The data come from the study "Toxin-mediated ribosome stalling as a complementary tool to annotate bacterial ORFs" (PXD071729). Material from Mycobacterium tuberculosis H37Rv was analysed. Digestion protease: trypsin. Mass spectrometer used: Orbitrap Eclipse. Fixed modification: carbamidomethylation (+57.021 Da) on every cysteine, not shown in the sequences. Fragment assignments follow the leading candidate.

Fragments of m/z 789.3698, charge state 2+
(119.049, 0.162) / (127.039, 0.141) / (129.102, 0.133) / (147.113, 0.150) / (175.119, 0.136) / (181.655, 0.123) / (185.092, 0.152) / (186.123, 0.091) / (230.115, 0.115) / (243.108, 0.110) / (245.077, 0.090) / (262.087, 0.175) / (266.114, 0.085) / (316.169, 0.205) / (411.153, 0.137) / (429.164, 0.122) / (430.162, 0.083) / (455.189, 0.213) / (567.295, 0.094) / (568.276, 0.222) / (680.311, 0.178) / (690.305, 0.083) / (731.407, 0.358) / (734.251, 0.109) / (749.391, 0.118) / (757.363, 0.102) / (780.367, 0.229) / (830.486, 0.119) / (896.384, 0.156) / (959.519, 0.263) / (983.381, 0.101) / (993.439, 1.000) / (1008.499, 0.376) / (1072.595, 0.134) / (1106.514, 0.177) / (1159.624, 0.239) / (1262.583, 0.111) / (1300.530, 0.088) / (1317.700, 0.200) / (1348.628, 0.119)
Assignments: {"y1 +K": 147.113, "y5": 680.311, "y7 +TD": 896.384, "y8 +P": 993.439, "y9 +L": 1106.514, "y12 +AGN": 1348.628, "b2 +QT": 230.115, "y1-H2O": 129.102, "b5-NH3": 455.189, "b6-H2O": 567.295, "b6-NH3": 568.276, "b12-H2O": 1300.530, "prec-H2O++": 780.367, "internal AGN": 243.108, "internal PTDCME": 734.251}
Potential peptides:
- QTAGNLPTDCMEIK (prob. 90%)
Modifications: only the fixed ones; Chemical formula: C64H108N18O24S2; Mass error: +1.6 ppm; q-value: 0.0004; Protein's organism: Mycobacterium tuberculosis; Neutral mass: 1576.725 Da